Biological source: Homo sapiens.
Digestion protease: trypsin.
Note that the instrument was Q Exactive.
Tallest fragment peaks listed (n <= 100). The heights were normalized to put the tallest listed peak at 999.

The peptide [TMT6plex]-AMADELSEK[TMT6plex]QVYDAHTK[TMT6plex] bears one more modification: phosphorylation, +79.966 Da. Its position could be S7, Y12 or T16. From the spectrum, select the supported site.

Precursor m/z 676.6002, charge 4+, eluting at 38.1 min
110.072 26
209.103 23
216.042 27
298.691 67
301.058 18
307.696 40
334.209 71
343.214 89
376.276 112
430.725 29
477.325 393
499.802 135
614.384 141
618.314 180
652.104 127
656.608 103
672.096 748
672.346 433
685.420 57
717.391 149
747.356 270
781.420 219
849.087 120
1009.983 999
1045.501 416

The assignment to Y12 agrees with y2 at 477.325, b13 2+ at 1009.983 and b14 2+ at 1045.501, while the assignment to T16 does not. On the basis of b9 2+ at 717.391 and b10 2+ at 781.420, the site that fits is Y12, not S7. With the modification at Y12, the peptide reads [TMT6plex]-AMADELSEK[TMT6plex]QVY[Phospho]DAHTK[TMT6plex].

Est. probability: 99%
Assigned peaks: {"110.07": "Imm-H", "209.10": "internal AH", "216.04": "Imm-Y(ph)", "298.69": "y3-H2O 2+", "307.70": "y3 2+", "334.21": "y4-H2O 2+", "343.21": "y4 2+", "376.28": "y1", "477.33": "y2", "614.38": "y3", "618.31": "b4", "652.10": "prec-H3PO4 4+", "672.10": "prec-H2O 4+", "672.35": "prec-NH3 4+", "685.42": "y4", "717.39": "b9 2+", "747.36": "b5", "781.42": "b10 2+", "1009.98": "b13 2+", "1045.50": "b14 2+"}